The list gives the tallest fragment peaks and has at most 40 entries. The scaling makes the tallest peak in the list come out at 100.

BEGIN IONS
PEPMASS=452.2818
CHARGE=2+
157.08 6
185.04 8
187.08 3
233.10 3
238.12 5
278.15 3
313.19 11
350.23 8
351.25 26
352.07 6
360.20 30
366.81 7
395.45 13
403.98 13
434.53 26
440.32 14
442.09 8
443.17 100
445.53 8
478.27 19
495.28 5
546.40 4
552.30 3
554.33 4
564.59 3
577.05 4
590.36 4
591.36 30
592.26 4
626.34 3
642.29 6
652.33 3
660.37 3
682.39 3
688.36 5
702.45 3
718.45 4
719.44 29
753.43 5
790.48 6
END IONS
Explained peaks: 350.23 = y3 +QAK(+4), 478.27 = y4 +Q, 591.36 = y5 +I, 719.44 = y6 +Q, 360.20 = y6 2+, 790.48 = y7 +A, 185.04 = b2 +LA, 313.19 = b3 +Q, 554.33 = b5 +IQ, 682.39 = b6 +Q, 753.43 = b7 +A, 702.45 = y6-NH3, 157.08 = a2, 443.17 = p-H2O 2+, 592.26 = y5 13C
Putative peptide: LAQIQQAK(+4)
How sure: 0.99
Other candidates: n/a
Formula: C39H66[2H]4N12O12 | Calculated mass: 902.5487 Da | Precursor mass error: +0.4 ppm | Explained intensity: 59% | Cleavages seen: 7 of 7 | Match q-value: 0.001 | Neutral mass: 902.549 Da | Stretches of unproven order: none

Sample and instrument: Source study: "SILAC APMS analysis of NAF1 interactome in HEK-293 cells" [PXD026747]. Species of origin: Homo sapiens. Conditions of this sample: strain: Flp-In T-REx 293; material: cells; time: 3 h induction. Digested with trypsin. Mass spectrometer: LTQ Orbitrap Elite. Fragment m/z values are accurate only to about 0.5.